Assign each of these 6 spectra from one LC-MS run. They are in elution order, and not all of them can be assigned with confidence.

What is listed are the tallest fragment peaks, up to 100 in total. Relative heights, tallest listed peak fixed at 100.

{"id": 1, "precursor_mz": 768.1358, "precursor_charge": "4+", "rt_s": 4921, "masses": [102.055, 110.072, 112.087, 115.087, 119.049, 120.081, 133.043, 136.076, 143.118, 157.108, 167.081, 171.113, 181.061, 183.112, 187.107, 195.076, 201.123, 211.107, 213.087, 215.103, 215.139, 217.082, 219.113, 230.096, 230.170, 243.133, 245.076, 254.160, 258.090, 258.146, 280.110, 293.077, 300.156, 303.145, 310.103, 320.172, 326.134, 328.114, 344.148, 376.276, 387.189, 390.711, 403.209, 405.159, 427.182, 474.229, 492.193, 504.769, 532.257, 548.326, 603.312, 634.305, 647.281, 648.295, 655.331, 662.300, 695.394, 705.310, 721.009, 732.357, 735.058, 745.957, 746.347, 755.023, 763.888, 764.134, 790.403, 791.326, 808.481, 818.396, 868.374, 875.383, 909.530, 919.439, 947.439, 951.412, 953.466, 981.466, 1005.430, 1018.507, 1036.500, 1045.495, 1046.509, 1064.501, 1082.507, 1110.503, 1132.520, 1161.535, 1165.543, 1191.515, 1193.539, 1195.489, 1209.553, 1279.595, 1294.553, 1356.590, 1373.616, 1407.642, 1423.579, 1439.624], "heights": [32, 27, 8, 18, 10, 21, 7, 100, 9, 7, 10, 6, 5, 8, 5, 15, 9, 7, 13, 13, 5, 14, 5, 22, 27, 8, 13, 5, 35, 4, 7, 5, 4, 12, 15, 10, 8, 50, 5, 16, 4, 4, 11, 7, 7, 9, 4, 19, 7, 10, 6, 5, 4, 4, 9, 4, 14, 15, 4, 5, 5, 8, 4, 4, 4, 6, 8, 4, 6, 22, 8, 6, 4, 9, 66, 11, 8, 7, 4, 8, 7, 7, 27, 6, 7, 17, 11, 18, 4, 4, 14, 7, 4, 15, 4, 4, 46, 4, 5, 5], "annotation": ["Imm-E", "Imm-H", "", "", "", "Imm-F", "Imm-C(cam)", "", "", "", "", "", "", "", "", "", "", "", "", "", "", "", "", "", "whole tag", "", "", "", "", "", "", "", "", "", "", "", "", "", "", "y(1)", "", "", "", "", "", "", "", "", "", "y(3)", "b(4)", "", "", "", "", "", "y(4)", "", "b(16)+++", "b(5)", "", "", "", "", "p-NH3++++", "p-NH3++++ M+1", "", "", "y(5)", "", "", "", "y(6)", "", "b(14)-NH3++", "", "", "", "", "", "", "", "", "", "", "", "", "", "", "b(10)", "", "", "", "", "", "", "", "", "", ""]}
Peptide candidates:
- [+229.1629]-AC[+57.0215]AAEESGAN[+0.9840]C[+57.0215]DK[+229.1629]SLHTLFGDK[+229.1629] (prob. 75%)
Measured neutral mass: 3068.514 Da

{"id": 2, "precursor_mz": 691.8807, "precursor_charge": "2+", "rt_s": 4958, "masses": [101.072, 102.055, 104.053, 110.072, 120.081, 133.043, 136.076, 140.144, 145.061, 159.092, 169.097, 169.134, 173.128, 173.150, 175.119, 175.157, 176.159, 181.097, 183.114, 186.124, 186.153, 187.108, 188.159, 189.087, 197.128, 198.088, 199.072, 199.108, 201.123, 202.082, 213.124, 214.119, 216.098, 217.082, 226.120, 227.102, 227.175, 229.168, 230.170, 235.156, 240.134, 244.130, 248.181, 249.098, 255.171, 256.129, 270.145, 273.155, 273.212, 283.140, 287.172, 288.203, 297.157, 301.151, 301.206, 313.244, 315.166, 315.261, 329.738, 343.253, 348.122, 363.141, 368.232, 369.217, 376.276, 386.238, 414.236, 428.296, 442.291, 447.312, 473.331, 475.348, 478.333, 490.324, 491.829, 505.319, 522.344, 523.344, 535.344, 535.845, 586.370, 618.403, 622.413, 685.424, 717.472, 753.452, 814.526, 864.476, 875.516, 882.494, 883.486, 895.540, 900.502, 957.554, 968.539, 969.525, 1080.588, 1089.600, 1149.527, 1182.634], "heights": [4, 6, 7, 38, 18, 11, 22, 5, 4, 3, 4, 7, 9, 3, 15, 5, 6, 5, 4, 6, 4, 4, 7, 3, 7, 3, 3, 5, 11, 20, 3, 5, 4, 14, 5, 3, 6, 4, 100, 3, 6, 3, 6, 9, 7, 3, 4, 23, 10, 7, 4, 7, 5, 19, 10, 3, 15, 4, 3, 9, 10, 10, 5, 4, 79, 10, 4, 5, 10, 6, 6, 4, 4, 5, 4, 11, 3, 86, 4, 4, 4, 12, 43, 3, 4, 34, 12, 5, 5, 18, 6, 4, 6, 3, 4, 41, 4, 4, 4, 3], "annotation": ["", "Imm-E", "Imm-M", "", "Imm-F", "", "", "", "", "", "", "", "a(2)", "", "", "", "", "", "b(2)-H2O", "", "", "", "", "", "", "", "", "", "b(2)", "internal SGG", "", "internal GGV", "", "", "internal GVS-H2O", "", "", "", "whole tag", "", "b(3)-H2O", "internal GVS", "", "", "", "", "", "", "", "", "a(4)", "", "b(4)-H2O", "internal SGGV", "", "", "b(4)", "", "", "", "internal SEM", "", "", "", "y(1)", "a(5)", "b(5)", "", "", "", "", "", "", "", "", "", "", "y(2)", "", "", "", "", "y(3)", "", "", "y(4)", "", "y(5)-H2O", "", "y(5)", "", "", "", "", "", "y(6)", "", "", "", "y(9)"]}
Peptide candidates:
- LSGGVSEMVFK[+229.1629] (prob. 99%)
Matched intensity: 55%
Measured neutral mass: 1381.747 Da

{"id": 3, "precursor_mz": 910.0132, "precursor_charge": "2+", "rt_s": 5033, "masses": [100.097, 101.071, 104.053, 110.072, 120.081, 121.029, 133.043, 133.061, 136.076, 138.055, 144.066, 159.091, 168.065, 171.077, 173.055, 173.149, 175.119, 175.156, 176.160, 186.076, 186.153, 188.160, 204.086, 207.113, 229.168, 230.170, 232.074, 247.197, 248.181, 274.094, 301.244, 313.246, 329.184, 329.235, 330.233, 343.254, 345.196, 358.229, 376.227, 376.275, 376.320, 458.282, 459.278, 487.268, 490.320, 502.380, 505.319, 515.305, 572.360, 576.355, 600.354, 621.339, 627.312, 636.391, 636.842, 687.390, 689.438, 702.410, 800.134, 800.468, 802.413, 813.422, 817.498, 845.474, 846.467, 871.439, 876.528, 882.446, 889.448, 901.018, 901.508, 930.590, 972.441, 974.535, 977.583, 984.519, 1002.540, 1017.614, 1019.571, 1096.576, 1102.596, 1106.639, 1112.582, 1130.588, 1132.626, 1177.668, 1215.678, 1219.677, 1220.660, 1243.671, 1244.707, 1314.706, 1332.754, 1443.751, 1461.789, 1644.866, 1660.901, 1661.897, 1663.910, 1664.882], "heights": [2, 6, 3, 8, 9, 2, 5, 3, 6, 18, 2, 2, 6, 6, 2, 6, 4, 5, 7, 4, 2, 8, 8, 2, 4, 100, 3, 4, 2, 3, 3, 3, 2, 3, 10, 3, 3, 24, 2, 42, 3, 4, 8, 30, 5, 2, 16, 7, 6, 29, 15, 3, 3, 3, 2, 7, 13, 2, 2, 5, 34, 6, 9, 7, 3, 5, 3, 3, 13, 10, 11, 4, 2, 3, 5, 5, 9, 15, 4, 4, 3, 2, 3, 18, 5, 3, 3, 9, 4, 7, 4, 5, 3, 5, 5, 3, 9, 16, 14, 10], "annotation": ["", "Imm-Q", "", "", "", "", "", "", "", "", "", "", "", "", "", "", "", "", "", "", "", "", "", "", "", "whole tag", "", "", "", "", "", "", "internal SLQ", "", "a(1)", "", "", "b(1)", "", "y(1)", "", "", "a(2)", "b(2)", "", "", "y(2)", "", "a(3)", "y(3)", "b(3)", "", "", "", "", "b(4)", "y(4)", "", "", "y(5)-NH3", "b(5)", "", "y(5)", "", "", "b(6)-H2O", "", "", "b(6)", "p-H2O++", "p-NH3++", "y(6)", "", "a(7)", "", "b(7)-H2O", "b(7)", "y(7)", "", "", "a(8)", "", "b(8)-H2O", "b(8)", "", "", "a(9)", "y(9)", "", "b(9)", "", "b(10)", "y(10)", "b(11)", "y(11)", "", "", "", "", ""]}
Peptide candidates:
- [+229.1629]-QELSN[+0.9840]SLQIAEK[+229.1629] (prob. 99%)
Matched intensity: 63%
Measured neutral mass: 1818.012 Da

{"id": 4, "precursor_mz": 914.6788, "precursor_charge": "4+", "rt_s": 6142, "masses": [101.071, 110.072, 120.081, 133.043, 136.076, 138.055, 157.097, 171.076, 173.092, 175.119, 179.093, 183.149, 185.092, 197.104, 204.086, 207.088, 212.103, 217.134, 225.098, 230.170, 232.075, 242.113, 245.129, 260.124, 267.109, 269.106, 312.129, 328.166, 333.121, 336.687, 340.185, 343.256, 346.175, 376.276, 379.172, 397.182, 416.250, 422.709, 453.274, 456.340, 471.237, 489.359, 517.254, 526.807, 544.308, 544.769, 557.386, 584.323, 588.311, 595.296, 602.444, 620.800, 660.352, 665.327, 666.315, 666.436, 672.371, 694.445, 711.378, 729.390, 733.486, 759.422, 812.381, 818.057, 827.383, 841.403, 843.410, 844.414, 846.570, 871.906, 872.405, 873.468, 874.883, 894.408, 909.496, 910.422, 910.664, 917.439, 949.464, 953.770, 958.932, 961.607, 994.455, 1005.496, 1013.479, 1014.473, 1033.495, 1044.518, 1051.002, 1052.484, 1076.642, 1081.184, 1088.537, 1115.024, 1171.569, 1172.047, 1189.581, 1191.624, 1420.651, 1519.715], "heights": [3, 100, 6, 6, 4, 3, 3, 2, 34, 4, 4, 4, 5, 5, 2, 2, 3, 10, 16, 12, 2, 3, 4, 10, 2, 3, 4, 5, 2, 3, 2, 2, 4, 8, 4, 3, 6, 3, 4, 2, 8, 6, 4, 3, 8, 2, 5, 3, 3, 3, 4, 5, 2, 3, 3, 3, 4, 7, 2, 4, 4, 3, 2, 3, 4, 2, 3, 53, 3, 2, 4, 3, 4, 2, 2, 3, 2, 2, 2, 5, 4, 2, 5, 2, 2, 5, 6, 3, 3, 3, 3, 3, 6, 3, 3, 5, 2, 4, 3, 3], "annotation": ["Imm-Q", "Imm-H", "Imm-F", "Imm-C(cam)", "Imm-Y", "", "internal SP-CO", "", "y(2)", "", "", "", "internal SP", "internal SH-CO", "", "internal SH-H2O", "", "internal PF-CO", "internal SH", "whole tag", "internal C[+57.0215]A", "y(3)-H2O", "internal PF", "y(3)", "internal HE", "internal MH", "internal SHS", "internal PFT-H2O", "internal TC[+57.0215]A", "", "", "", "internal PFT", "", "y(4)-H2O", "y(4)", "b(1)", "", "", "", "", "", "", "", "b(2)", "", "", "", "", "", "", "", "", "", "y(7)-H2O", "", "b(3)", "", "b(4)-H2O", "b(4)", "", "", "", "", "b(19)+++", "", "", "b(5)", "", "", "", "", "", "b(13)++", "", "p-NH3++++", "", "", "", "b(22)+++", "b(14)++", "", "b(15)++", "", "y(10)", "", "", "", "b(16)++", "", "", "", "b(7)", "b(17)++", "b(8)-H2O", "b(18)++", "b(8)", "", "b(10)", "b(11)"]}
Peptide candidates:
- [+229.1629]-WQQGDPFTC[+57.0215]AVMHEALQNHYTDLSLSHSPG (prob. 99%)
Matched intensity: 68%
Measured neutral mass: 3654.686 Da

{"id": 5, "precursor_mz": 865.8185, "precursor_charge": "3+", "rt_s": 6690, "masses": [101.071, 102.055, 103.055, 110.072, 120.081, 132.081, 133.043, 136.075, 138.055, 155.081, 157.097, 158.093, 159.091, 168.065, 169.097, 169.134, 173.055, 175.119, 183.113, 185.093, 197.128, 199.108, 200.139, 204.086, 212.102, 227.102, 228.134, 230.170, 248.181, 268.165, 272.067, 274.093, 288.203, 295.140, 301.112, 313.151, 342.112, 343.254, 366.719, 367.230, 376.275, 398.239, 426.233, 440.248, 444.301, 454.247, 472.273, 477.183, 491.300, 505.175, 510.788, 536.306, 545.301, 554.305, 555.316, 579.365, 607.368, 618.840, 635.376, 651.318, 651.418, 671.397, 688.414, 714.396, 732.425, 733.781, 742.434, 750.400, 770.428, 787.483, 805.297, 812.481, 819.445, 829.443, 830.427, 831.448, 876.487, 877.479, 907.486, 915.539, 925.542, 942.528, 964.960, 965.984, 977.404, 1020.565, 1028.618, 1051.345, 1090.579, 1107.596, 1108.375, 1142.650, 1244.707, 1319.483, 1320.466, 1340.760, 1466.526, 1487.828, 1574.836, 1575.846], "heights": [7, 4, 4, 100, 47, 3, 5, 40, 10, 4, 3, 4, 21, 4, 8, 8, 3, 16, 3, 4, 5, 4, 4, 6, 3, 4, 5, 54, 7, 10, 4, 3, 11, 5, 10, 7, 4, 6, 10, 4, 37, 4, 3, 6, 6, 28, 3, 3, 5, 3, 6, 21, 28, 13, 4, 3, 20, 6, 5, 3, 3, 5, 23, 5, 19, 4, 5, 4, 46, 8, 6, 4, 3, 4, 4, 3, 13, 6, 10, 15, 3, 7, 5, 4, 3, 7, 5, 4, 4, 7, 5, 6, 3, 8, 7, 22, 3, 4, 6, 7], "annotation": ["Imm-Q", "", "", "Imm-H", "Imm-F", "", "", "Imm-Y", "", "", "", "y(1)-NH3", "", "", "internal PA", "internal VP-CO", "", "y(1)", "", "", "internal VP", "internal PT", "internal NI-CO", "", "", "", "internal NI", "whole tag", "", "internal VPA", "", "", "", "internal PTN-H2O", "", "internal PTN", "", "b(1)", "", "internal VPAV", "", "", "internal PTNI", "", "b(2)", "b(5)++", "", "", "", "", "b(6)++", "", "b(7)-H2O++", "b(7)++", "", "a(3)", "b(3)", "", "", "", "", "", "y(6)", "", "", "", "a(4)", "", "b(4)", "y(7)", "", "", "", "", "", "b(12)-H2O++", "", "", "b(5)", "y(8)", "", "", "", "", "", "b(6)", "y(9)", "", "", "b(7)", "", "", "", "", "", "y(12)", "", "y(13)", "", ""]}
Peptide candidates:
- [+229.1629]-ITYYHLSFPTNIQVPAVVFR with an M+1 precursor (prob. 99%)
Matched intensity: 61%
Measured neutral mass: 2594.434 Da (M+1 peak)

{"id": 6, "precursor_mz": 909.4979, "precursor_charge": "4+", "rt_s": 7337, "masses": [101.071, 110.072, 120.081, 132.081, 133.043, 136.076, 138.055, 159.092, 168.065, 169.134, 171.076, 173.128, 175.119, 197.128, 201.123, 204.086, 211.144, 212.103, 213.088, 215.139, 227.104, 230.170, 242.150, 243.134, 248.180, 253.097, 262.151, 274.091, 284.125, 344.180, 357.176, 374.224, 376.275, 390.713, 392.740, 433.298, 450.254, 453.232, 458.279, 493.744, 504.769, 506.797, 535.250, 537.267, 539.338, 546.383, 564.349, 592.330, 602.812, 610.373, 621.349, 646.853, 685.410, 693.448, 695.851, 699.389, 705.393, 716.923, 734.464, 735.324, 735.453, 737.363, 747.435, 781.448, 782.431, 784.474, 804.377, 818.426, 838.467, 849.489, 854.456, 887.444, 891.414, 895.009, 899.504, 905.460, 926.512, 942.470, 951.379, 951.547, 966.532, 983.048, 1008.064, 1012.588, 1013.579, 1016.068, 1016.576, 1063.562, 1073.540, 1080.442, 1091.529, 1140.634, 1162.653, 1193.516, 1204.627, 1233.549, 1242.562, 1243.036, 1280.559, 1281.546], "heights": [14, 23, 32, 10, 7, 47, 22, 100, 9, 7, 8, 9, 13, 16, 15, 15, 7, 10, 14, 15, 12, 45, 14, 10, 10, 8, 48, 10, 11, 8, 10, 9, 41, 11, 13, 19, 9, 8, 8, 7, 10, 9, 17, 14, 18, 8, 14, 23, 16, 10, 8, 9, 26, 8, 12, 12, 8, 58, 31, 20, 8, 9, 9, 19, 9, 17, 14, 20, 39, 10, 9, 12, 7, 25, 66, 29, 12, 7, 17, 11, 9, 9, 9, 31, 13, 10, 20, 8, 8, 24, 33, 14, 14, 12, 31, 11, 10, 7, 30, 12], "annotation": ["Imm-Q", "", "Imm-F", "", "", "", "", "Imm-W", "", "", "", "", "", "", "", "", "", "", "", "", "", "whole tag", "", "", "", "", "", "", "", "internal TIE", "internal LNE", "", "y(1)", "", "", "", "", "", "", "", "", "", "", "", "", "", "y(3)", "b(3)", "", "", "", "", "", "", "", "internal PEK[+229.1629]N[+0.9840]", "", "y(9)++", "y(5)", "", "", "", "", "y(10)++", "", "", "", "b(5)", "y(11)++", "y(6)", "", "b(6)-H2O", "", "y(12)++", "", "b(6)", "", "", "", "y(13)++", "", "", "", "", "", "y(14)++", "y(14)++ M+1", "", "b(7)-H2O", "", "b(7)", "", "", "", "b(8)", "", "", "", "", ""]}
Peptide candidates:
- [+229.1629]-SQFPESWLWTIEILNEPEK[+229.1629]N[+0.9840]GISTK[+229.1629] (prob. 98%)
Matched intensity: 38%
Measured neutral mass: 3633.962 Da

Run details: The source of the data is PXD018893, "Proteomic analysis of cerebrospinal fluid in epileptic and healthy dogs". In terms of species, the sample is from Canis lupus familiaris. Cerebrospinal fluid proteomes of healthy dogs, dogs with idiopathic epilepsy with or without antiepileptic medication, and dogs with seizures due to structural brain abnormalities were compared. Individual samples were TMT-labelled and multiplexed with a pooled internal standard. CSF proteins (35 µg) reduced, alkylated, acetone-precipitated, trypsin-digested, TMT sixplex labelled with pooled internal standard; nanoLC on 50 cm PepMap C18, 120 min gradient, Q Exactive Plus positive mode DDA Top8 with HCD. Sample conditions: material: cerebrospinal fluid. The peptides result from digestion with trypsin. Mass spectrometer used: Q Exactive Plus.